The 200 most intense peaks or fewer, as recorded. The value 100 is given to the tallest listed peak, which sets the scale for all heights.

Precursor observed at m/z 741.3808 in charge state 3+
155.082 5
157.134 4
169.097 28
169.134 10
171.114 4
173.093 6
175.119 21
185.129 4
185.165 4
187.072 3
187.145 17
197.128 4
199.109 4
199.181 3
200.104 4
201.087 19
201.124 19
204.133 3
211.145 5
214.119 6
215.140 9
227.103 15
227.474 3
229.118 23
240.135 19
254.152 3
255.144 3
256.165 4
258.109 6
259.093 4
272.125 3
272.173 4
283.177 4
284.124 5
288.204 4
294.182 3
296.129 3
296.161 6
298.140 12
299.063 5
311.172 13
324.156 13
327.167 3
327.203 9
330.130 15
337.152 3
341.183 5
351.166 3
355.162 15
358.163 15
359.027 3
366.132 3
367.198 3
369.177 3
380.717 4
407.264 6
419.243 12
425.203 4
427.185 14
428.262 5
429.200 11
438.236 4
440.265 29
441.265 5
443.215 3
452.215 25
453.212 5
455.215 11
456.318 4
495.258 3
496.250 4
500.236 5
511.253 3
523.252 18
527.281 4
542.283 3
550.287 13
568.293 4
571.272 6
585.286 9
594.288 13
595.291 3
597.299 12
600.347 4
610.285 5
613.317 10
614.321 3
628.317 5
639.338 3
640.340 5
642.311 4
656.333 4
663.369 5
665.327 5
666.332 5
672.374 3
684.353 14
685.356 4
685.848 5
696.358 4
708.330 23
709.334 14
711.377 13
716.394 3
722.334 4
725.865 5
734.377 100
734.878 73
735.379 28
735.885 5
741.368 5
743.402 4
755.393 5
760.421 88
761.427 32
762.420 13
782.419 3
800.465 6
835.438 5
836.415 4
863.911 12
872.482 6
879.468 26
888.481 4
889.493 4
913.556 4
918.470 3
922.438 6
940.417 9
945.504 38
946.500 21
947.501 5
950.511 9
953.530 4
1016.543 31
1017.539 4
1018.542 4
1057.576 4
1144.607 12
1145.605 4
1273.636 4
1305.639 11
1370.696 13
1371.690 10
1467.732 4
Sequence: VEEALAAAPPEQAGQPLMMLR (near certain, 99%)
Modified residues: none
Formula: C96H160N26O30S2
Calculated monoisotopic mass: 2221.1235 Da
Error: -1.3 ppm
Cleavages seen: 19 of 20
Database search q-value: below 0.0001
Source protein: DUF2125 domain-containing protein (Pden_4521, A1BAP1)
Position in protein: 439-459
Measured neutral mass: 2221.121 Da
Order not shown by the fragments: V1-E2
Fragment ions:
157.134 → AL-CO internal
169.097 → AP internal
173.093 → EA-CO internal
175.119 → y1
185.129 → AL internal
199.109 → PE-CO internal
200.104 → QA internal
201.087 → EA internal
201.124 → a2
211.145 → PL internal
214.119 → AAA internal
227.103 → PE internal
229.118 → b2
240.135 → AAP internal
256.165 → ALA internal
258.109 → EQ internal
259.093 → EE internal
288.204 → y2
311.172 → AAAP internal
324.156 → PPE internal
327.203 → ALAA internal
330.130 → EEA internal
337.152 → PEQ-H2O internal
355.162 → PEQ internal
358.163 → b3
380.717 → y6++
419.243 → y3
429.200 → b4
443.215 → EEAL internal
452.215 → PPEQ internal
523.252 → PPEQA internal
542.283 → b5
550.287 → y4
613.317 → b6
614.321 → b6 iso1
628.317 → y11-H2O++
663.369 → y5
684.353 → b7
685.356 → b7 iso1
685.848 → y12++
725.865 → y13-NH3++
734.377 → y13++
734.878 → y13++ iso1
735.379 → y13++ iso2
735.885 → y13++ iso3
743.402 → y6-NH3
755.393 → b8
760.421 → y6
761.427 → y6 iso1
888.481 → y7
945.504 → y8
946.500 → y8 iso1
947.501 → y8 iso2
1016.543 → y9
1017.539 → y9 iso1
1018.542 → y9 iso2
1144.607 → y10
1145.605 → y10 iso1
1273.636 → y11
1370.696 → y12
1371.690 → y12 iso1
1467.732 → y13

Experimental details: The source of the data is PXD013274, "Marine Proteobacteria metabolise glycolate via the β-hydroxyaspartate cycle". The sample material stems from Paracoccus denitrificans PD1222. Experimental condition: strain: PD1222; material: cells; time: mid-exponential phase; extract: SDS lysate, tryptic peptides (SP3). Digest: trypsin. Run on Q Exactive.